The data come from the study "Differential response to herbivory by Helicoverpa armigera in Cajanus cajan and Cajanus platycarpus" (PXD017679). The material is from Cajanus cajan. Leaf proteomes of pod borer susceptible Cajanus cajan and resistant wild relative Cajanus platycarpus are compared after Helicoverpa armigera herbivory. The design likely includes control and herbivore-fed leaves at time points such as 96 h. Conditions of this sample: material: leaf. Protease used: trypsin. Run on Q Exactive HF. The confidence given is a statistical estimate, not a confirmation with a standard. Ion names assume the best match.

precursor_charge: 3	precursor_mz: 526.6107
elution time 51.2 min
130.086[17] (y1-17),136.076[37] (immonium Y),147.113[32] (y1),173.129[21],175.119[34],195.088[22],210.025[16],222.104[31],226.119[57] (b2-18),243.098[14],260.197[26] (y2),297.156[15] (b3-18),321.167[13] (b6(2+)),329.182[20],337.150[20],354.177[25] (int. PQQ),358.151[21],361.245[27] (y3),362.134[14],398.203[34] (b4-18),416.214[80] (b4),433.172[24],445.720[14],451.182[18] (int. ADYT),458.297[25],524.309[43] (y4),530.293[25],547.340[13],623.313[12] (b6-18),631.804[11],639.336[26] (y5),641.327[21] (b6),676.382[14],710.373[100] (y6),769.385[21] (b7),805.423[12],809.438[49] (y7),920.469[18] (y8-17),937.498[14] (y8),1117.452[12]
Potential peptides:
1. DKATPQQVADYTLK (prob. 99%)
Modifications: none
Molecular formula: C69H112N18O24
Monoisotopic mass: 1576.8097 Da
Error: +0.4 ppm
Share of listed intensity explained: 65%
Bonds covered: 9 of 13
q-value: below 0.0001
Measured neutral mass: 1576.810 Da
Stretches of unproven order: D1-T4, P5-Q6